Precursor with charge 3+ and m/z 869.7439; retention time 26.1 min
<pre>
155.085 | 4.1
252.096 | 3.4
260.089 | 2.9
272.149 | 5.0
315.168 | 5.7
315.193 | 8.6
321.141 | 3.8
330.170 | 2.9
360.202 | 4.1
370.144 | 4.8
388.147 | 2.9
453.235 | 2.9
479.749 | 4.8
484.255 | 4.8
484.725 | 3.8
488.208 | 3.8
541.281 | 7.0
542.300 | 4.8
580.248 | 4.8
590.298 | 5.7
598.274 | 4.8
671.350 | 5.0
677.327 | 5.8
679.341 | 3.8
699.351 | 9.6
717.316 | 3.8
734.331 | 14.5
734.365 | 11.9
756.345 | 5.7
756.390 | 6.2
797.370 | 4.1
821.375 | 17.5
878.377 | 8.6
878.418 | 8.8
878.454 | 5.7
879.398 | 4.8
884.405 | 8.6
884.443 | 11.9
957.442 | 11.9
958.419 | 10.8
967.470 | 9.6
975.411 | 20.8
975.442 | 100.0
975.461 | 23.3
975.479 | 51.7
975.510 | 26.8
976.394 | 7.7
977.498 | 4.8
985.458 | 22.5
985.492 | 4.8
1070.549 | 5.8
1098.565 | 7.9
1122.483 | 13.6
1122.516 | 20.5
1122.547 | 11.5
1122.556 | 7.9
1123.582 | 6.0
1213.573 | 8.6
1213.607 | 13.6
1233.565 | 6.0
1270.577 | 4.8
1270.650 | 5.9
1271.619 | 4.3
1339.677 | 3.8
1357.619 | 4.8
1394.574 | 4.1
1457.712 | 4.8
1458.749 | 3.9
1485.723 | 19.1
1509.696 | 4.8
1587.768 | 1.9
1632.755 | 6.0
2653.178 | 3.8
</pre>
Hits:
1. SARPEGTGQTLDGSQFPGSGSTEANR [0.99]
Modifications: none | Formula: C105H167N35O43 | Precursor mass error: +5.4 ppm | Intensity explained: 54% | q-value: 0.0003 | Neutral mass: 2606.210 Da | Order taken from the database: S1-R3, P4-E5, T22-E23, A24-R26
Ions assigned: 360.202 is y3, 590.298 is y5, 677.327 is y6, 734.331 is y7, 821.375 is y8, 878.377 is y9, 975.442 is y10, 488.208 is y10++, 1122.516 is y11, 1394.574 is y14, 1509.696 is y15, 315.168 is b3, 541.281 is b5, 598.274 is b6, 699.351 is b7, 756.345 is b8, 884.405 is b9, 985.458 is b10, 1098.565 is b11, 1213.573 is b12, 1270.577 is b13, 1357.619 is b14, 679.341 is b14++, 1485.723 is b15, 1632.755 is b16, 330.170 is y6-H2O++, 717.316 is y7-NH3, 957.442 is y10-H2O, 958.419 is y10-NH3, 1233.565 is y12-NH3, 967.470 is b10-H2O, 484.725 is b10-NH3++, 1339.677 is b14-H2O, 671.350 is a7, 1070.549 is a11, 260.089 is int. DGS, 388.147 is int. DGSQ

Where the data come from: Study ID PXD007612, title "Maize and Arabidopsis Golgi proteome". The study covers Arabidopsis thaliana and Zea mays. The study compares the proteomes of ER and Golgi membranes isolated by flotation centrifugation from etiolated maize coleoptiles and young Arabidopsis leaves, focusing on cell wall synthesis enzymes. Maize Golgi membranes were further separated by free-flow electrophoresis into fractions to examine how the proteins are distributed across them. Cleaved with trypsin. Instrument | TripleTOF 5600.